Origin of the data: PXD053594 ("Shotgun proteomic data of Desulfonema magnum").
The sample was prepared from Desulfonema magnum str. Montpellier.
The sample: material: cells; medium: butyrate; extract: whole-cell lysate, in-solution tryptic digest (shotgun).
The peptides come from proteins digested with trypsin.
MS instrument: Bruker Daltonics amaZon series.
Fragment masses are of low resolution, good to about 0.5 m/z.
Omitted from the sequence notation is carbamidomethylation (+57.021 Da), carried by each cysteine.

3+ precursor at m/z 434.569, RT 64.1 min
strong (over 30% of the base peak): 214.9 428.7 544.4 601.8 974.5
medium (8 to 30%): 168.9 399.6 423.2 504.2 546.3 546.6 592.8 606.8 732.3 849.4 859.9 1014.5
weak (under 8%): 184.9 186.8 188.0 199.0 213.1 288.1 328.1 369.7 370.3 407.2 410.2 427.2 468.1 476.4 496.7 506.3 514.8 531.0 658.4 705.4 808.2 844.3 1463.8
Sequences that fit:
  VDLNKPMSEIR, probability 98%
Chemical formula: C55H96N16O18S; Theoretical neutral mass: 1300.6809 Da; Taxon: Desulfonema magnum; Residues the ladder does not order: N4-K5, P6-M7, S8-E9, I10-R11
Peak labels: 544.4 is y9++; 428.7 is precursor-H2O+++; 601.8 is y10++; 214.9 is b2; 974.5 is y8; 592.8 is y10-H2O++; 1014.5 is b9; 504.2 is y4; 399.6 is b7++; 732.3 is y6; 288.1 is y2; 328.1 is b3